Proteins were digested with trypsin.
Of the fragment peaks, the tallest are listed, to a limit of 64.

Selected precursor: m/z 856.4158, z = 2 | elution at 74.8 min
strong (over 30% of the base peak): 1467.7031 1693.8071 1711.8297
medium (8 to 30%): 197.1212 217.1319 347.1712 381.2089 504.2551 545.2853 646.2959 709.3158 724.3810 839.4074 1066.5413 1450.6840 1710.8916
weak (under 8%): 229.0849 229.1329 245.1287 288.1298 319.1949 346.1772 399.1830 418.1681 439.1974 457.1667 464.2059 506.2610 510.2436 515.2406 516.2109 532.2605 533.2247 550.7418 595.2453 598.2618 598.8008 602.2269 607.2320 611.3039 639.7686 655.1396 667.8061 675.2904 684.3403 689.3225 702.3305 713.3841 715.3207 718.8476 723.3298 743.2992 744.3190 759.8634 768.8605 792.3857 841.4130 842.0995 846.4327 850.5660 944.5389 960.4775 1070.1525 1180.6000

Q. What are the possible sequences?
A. MITWNNLDTLESFK
Conf.: 0.99

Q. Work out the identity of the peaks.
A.
381.2089 → y3+
510.2436 → y4+
724.3810 → y6+
839.4074 → y7+
1066.5413 → y9+
1467.7031 → y12+
245.1287 → b2+
346.1772 → b3+
532.2605 → b4+
646.2959 → b5+
1450.6840 → y12-NH3+
743.2992 → b6-NH3+
217.1319 → a2+
1711.8297 → prec+

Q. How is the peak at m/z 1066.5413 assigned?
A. The peak at m/z 1066.5413 belongs to y9+, i.e. the last 9 residues (NLDTLESFK), charge 1+.

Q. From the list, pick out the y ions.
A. y3, y4, y6, y7, y9 and y12.